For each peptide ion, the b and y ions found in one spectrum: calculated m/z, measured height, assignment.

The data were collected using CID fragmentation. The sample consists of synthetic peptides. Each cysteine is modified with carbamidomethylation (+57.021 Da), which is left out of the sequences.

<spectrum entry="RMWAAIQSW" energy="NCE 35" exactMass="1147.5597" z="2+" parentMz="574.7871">
<peak_mz>205.097 288.149 292.129 365.197 420.188 429.226 472.742 474.228 533.272 545.265 604.309 616.302 675.346 729.386 857.445 861.425 944.477</peak_mz>
<abundance>24 3 61 3 46 5 24 10 24 13 7 41 7 100 85 3 45</abundance>
<label>"y1" "b2" "y2" "b6^2" "y3" "b7^2" "b8^2" "b3" "y4" "b4" "y5" "b5" "y6" "b6" "b7" "y7" "b8"</label>
</spectrum>

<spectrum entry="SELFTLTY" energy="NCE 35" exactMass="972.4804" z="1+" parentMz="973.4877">
<peak_mz>283.129 330.166 396.213 477.234 497.261 578.282 644.329 691.366 757.413 792.414</peak_mz>
<abundance>2 6 2 6 11 18 8 100 16 89</abundance>
<label>"y2" "b3" "y3" "b4" "y4" "b5" "y5" "b6" "y6" "b7"</label>
</spectrum>

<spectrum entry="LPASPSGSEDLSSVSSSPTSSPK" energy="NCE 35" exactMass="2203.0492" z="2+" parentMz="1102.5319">
<peak_mz>331.198 369.213 418.230 519.277 553.298 610.320 616.330 697.352 703.362 754.360 790.394 826.394 877.426 918.429 941.421 961.945 976.495 997.463 1045.990 1054.505 1063.527 1141.537 1150.559 1228.569 1263.643 1327.638 1378.670 1414.670 1501.702 1507.712 1588.734 1594.744 1651.766 1738.798 1786.834 1835.850 1873.866 1922.883 1960.898 1993.920</peak_mz>
<abundance>3 6 2 3 3 3 38 3 21 2 25 9 100 88 35 50 23 5 61 14 44 7 57 4 48 15 31 3 3 14 5 8 12 5 2 34 1 5 4 5</abundance>
<label>"y3" "b4" "y4" "y5" "b6" "b7" "y6" "b8" "y7" "y15^2" "y8" "b9" "y9" "y19^2" "b10" "y20^2" "y10" "y21^2" "y22^2" "b11" "y11" "b12" "y12" "b13" "y13" "b14" "y14" "b15" "b16" "y15" "b17" "y16" "y17" "y18" "b19" "y19" "b20" "y20" "b21" "y21"</label>
</spectrum>

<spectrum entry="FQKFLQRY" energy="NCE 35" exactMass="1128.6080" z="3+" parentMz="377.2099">
<peak_mz>182.081 233.624 276.134 290.166 332.694 338.182 363.700 404.229 427.748 466.241 474.774 491.777 551.298 579.325 726.393</peak_mz>
<abundance>2 2 22 4 4 8 4 2 100 44 10 46 6 10 10</abundance>
<label>"y1" "y3^2" "b2" "y4^2" "b5^2" "y2" "y5^2" "b3" "y6^2" "y3" "b7^2" "y7^2" "b4" "y4" "y5"</label>
</spectrum>

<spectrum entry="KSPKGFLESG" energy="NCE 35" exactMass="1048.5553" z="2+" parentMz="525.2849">
<peak_mz>163.071 216.134 292.114 313.187 379.732 405.198 417.721 441.282 444.253 461.237 487.769 498.303 552.266 609.288 645.372 737.383 758.456 834.436 887.499 921.468</peak_mz>
<abundance>10 15 5 5 2 7 5 12 35 5 33 7 2 7 12 7 20 97 30 100</abundance>
<label>"y2" "b2" "y3" "b3" "b7^2" "y4" "y8^2" "b4" "b8^2" "y9^2" "b9^2" "b5" "y5" "y6" "b6" "y7" "b7" "y8" "b8" "y9"</label>
</spectrum>

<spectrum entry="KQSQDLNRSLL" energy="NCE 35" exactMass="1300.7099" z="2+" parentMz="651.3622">
<peak_mz>245.186 257.161 344.193 472.251 485.757 488.319 529.273 585.815 587.278 602.362 700.362 715.446 814.405 830.473 958.532 970.506 1045.564 1173.622</peak_mz>
<abundance>1 6 2 3 13 10 13 100 42 21 6 65 4 26 16 2 96 38</abundance>
<label>"y2" "b2" "b3" "b4" "b8^2" "y4" "b9^2" "b10^2" "b5" "y5" "b6" "y6" "b7" "y7" "y8" "b8" "y9" "y10"</label>
</spectrum>

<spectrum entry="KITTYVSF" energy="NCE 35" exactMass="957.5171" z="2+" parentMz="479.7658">
<peak_mz>166.086 242.186 253.118 343.234 352.187 397.226 444.282 515.250 607.345 616.298 706.413 717.345 793.445</peak_mz>
<abundance>40 5 71 7 15 16 11 6 22 8 100 7 57</abundance>
<label>"y1" "b2" "y2" "b3" "y3" "b7^2" "b4" "y4" "b5" "y5" "b6" "y6" "b7"</label>
</spectrum>